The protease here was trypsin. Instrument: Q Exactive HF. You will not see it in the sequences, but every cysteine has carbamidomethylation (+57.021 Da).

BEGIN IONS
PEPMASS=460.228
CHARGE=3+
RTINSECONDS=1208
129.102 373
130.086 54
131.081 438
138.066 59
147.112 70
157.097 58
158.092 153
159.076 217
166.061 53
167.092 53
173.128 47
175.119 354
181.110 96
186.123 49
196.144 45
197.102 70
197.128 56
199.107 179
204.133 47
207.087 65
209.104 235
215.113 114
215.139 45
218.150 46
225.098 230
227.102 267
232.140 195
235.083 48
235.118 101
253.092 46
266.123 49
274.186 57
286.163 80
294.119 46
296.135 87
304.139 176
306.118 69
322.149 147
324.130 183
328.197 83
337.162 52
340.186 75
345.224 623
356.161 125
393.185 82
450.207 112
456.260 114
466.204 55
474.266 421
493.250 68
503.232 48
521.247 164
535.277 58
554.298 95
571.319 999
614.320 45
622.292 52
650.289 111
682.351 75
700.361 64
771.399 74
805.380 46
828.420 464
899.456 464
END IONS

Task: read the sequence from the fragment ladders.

The precursor appears at m/z 460.228 with charge 3+; its neutral mass is 1377.662 Da.

Reading from the C-terminal end, the y series starts at water plus a proton (19.018):
y1 175.119: +156.101 = R
y2 232.140: +57.021 = G
y3 345.224: +113.084 = L/I
y4 474.266: +129.042 = E
y5 571.319: +97.053 = P
y6 700.361: +129.042 = E
y7 771.399: +71.038 = A
y8 828.420: +57.021 = G
y9 899.456: +71.036 = A
From the last y ion up to MH+: 479.21 = unidentified residues

From these steps alone: [gap 479.21]AGAEPELGR. L = Leu or Ile.

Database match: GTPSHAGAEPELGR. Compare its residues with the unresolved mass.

Gap 479.21 -> GTPSH (479.213)
Total: 1377.664 Da calculated, 1377.662 Da from the precursor.

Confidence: 0.99
Fragment matches: {"131.081": "a2", "158.092": "y1-NH3", "159.076": "b2", "175.119": "y1", "197.102": "int(SH-CO)", "199.107": "int(TP)", "207.087": "int(SH-H2O)", "209.104": "int(HA)", "215.113": "y2-NH3", "225.098": "int(SH)", "227.102": "int(EP)", "232.140": "y2", "266.123": "int(HAG)", "286.163": "y5++", "296.135": "int(SHA)", "304.139": "int(PSH-H2O)", "322.149": "int(PSH)", "328.197": "y3-NH3", "337.162": "int(HAGA)", "340.186": "int(PEL)", "345.224": "y3", "393.185": "int(PSHA)", "450.207": "int(PSHAG)", "456.260": "y4-H2O", "474.266": "y4", "521.247": "int(PSHAGA)", "554.298": "y5-NH3", "571.319": "y5", "682.351": "y6-H2O", "700.361": "y6", "771.399": "y7", "828.420": "y8", "899.456": "y9"}